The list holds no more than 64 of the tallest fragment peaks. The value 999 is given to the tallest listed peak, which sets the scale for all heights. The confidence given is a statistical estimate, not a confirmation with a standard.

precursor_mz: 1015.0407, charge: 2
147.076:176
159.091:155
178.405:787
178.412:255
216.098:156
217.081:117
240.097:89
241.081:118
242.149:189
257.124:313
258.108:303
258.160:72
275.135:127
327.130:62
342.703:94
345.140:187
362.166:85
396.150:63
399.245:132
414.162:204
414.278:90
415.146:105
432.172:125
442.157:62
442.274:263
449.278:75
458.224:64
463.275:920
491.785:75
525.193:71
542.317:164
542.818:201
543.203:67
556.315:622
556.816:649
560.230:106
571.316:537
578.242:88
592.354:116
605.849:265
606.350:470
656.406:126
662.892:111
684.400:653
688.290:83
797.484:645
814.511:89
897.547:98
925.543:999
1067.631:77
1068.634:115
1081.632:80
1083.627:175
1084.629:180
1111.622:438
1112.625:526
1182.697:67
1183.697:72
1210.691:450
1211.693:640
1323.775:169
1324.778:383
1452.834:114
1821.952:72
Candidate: [TMTpro]-HEILQWVLQTDSQQ
Probability correct: 99%
Other contenders: none
PTMs: a TMTpro tag on the N-terminus
Theoretical neutral mass: 2028.0601 Da
Mass error: +3.3 ppm
Intensity explained: 54%
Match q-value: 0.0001
Protein's organism: Homo sapiens
Explained peaks:
  147.076 y1
  275.135 y2
  362.166 y3
  578.242 y5
  442.274 b1
  571.316 b2
  684.400 b3
  797.484 b4
  925.543 b5
  1111.622 b6
  1210.691 b7
  605.849 b7++
  1323.775 b8
  257.124 y2-H2O
  258.108 y2-NH3
  345.140 y3-NH3
  560.230 y5-H2O
  688.290 y6-H2O
  414.278 a1
  656.406 a3
  897.547 a5
  1083.627 a6
  1182.697 a7
  432.172 internal-QTDS
  458.224 internal-LQTD
  159.091 imm(W)
  1084.629 a6 isotope
  1112.625 b6 isotope
  1183.697 a7 isotope
  1211.693 b7 isotope

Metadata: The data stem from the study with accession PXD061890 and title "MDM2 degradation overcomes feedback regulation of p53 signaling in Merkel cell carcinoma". Sample species: Homo sapiens. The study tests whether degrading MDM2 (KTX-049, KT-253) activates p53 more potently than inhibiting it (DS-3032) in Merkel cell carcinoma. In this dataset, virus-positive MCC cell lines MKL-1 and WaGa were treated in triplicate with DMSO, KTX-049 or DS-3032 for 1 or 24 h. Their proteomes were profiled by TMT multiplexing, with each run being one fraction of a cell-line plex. The protein sample was treated with trypsin for digestion. The spectra come from Orbitrap Fusion Lumos, and fragmentation was by HCD.